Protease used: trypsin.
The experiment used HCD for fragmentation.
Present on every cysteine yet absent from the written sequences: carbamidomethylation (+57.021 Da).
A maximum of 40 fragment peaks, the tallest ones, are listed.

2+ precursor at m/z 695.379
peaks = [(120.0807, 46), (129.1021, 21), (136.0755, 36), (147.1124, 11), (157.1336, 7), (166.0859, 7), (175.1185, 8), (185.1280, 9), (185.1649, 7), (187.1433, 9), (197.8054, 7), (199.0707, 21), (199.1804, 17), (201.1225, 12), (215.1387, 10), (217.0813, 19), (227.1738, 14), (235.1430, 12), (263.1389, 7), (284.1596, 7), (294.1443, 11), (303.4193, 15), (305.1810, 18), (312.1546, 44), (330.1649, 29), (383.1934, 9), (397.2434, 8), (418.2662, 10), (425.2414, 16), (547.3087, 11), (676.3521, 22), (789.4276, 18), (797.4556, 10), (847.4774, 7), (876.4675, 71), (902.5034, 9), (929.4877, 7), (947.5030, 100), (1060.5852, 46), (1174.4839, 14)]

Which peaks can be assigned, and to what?
y1 +K 147.11; y3 +SA 305.18; y4 +L 418.27; y5 +E 547.31; y6 +E 676.35; y7 +L 789.43; y8 +S 876.47; y9 +A 947.50; y10 +L 1060.59; b2 +ES 217.08; b3 +I 330.16; y1-18 129.10; y2-17 201.12; y9-18 929.49; b2-18 199.07; b3-18 312.15; b4-18 425.24; internal LA-28 157.13; internal LA 185.13; internal IL-28 199.18; internal IL 227.17

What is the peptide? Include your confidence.
ESILASLEELSAK (confidence 0.99)

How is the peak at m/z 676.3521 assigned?
m/z 676.3521 is due to y6, that is, the last 6 residues (EELSAK), charge 1+.

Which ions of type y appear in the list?
y1, y3, y4, y5, y6, y7, y8, y9 and y10.

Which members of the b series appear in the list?
b2 and b3.